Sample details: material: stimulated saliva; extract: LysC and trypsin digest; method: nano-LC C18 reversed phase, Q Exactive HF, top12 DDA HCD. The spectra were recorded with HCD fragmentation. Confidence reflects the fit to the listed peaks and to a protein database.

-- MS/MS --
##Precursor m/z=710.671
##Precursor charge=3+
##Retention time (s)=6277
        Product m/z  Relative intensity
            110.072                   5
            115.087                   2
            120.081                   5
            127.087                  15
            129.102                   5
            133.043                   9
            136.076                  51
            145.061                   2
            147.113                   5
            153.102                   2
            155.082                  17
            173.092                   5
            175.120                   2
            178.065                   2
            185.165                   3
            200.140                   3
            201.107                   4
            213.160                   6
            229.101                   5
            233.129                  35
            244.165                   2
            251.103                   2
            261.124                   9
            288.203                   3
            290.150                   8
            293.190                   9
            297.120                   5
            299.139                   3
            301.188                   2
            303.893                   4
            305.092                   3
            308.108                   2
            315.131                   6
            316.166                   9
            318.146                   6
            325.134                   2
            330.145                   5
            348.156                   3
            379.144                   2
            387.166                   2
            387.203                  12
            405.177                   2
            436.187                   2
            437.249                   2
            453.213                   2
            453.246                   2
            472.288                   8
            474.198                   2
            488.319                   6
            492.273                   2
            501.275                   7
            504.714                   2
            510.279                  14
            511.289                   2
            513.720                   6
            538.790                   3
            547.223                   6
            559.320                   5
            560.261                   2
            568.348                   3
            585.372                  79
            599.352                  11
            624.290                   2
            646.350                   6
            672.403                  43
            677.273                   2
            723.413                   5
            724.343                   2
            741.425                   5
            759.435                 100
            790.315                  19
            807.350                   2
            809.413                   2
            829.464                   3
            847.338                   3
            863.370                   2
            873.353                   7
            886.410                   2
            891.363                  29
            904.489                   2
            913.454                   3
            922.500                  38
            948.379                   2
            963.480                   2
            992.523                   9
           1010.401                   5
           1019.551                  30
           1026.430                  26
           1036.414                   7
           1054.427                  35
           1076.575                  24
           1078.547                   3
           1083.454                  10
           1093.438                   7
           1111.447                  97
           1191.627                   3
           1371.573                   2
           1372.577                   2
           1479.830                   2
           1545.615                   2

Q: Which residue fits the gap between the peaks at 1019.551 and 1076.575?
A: The spacing comes out at 57.024. That corresponds to glycine (G), residue mass 57.021.

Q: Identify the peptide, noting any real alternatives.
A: SGC[Carbamidomethyl]VRDDTYGPYSSPSLRI
Probability correct: 0.99
Alternative assignments: none

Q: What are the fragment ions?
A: 288.20 [y2]; 488.32 [y4]; 585.37 [y5]; 293.19 [y5^2]; 672.40 [y6]; 759.44 [y7]; 922.50 [y8]; 1019.55 [y9]; 510.28 [y9^2]; 1076.58 [y10]; 538.79 [y10^2]; 913.45 [y16^2]; 145.06 [b2]; 305.09 [b3]; 560.26 [b5]; 790.32 [b7]; 891.36 [b8]; 1054.43 [b9]; 1111.45 [b10]; 1371.57 [b12]; 1545.62 [b14]; 568.35 [y5-NH3]; 741.43 [y7-H2O]; 904.49 [y8-H2O]; 501.28 [y9-H2O^2]; 873.35 [b8-H2O]; 1036.41 [b9-H2O]; 1093.44 [b10-H2O]; 547.22 [b10-H2O^2]; 677.27 [b12-H2O^2]; 863.37 [a8]; 1026.43 [a9]; 1083.45 [a10]; 127.09 [internal GP-CO]; 155.08 [internal GP]; 233.13 [internal PY-CO]; 251.10 [internal YS]; 261.12 [internal PY]; 318.15 [internal YGP]; 330.15 [internal PYS-H2O]; 348.16 [internal PYS]; 405.18 [internal GPYS]; 133.04 [C(cam) immonium]; 136.08 [Y immonium]; 1372.58 [b12+i]

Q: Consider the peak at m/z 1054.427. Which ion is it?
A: The ion b9 gives the peak at m/z 1054.427; it corresponds to the first 9 residues (SGCVRDDTY), charge 1+.

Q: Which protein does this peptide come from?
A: Scavenger receptor cysteine-rich domain-containing protein DMBT1 (DMBT1, Q9UGM3), residues 2321 to 2339.